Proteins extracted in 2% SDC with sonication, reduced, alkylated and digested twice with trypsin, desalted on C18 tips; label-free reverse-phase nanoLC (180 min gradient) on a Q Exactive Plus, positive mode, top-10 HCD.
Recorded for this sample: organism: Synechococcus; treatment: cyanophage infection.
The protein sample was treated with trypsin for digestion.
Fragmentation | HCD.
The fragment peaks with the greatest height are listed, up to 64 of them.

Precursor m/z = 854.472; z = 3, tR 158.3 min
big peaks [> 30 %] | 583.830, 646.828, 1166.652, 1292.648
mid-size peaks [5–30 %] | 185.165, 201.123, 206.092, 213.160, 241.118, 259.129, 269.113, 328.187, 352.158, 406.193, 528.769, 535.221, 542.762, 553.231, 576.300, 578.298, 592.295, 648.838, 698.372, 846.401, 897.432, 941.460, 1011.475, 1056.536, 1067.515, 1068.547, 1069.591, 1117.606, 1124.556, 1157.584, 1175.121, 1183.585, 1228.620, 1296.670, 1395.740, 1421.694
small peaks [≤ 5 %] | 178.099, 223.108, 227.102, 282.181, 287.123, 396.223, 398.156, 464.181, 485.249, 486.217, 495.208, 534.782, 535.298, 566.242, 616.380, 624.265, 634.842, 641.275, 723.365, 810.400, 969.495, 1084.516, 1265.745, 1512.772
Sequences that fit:
#1 LVDPEGQHAHVLVPPDQLSLAIGR	very likely
Mods: none; Calculated mass: 2560.3762 Da; Bonds covered: 8 of 23; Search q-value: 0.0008; Measured neutral mass: 2560.394 Da; Stretches of unproven order: L1-V2, P4-H10, P15-L18, S19-R24
Explained peaks:
- a2, 185.165
- internal-LS, 201.123
- b2, 213.160
- internal-PE, 227.102
- b3, 328.187
- y10^2, 535.298
- b10^2, 542.762
- y11^2, 583.830
- b11^2, 592.295
- y6, 616.380
- b12^2, 648.838
- b13^2, 698.372
- y10, 1069.591
- b10, 1084.516
- y21^2, 1117.606
- y11, 1166.652
- y22^2, 1175.121
- b11, 1183.585
- b12, 1296.670
- b13, 1395.740